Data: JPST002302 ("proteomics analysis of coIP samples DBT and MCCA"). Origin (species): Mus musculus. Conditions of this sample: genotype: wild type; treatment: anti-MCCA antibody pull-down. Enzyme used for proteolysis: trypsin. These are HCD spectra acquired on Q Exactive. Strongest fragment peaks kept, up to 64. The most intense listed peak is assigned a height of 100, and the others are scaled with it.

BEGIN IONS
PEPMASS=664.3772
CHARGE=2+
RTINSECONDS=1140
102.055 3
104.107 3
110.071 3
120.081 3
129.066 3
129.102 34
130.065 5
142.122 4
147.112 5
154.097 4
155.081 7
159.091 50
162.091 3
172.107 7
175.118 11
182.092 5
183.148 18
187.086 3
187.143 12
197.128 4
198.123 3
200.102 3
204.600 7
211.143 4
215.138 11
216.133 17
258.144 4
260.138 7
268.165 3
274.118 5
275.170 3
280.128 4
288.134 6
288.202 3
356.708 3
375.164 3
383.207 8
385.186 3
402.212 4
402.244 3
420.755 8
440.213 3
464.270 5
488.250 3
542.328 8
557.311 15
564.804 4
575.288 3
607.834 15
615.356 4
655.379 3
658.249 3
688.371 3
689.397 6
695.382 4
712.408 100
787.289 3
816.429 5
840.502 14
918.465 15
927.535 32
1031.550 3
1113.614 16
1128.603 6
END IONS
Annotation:
m/z 712.408: y_6
m/z 159.091: W immonium
m/z 927.535: y_8
m/z 216.133: SK internal
m/z 1113.614: y_9
m/z 557.311: y_9^2+
m/z 607.834: y_10^2+
m/z 840.502: y_7
m/z 187.143: a_2
m/z 175.118: y_1
m/z 215.138: b_2
m/z 420.755: y_7^2+
m/z 383.207: b_3-H2O
m/z 260.138: TW-CO internal
m/z 288.134: TW internal
m/z 274.118: WS internal
m/z 464.270: y_8^2+
m/z 695.382: b_6-H2O
m/z 402.212: WSK internal
m/z 197.128: b_2-H2O
m/z 615.356: y_5
m/z 488.250: b_4
m/z 198.123: SK-H2O internal
m/z 375.164: TWS internal
m/z 356.708: y_6^2+
m/z 288.202: y_2
m/z 402.244: y_3
Peptide: ITWSKPNVNLR 99%
Mods: none
Molecular formula: C60H98N18O16
Calculated monoisotopic mass: 1326.7408 Da
Mass error: -0.7 ppm
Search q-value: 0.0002
From protein: Titin (Ttn, A2ASS6)
Location: 21514-21524
Organism: Mus musculus
Order not fixed by the main ion series: N7-V8
Looks chimeric with: QAPIGGDFPAVQK, 2+, precursor 664.35. Ions: y_1 147.112, b_2 200.102, y_2 275.170, y_5 542.328, y_6 689.397, y_9 918.465, y_10 1031.550, y_11 1128.603